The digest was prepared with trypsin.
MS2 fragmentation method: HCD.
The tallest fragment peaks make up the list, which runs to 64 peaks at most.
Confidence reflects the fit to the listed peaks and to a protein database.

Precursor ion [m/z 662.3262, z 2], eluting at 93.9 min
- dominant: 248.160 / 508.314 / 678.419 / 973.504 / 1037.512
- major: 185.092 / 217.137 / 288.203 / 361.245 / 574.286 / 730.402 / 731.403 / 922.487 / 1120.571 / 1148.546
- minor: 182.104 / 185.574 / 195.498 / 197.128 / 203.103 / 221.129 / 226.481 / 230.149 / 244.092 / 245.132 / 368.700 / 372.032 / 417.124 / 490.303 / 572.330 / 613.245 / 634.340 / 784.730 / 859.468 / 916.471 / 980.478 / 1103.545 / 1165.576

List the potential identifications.
SAQDDEGIFLTK
Assignment confidence: confident

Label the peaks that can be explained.
y(2) at 248.16, y(3) at 361.25, y(4) at 508.31, y(6) at 678.42, y(8) at 922.49, y(9) at 1037.51, y(10) at 1165.58, y(2)-H2O at 230.15, y(4)-H2O at 490.30, y(10)-NH3 at 1148.55, y(10)-H2O++ at 574.29, internal QD at 244.09, internal DDEG at 417.12

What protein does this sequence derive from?
Heterodisulfide reductase, subunit A/hydrogenase, delta subunit, putative (CT0867, Q8KE25), residues 364 to 375.

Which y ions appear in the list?
y2, y3, y4, y6, y8, y9 and y10.

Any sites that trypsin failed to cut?
Missed sites: 0.

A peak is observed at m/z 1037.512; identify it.
That peak, m/z 1037.512, is y(9): the last 9 residues (DDEGIFLTK), charge 1+.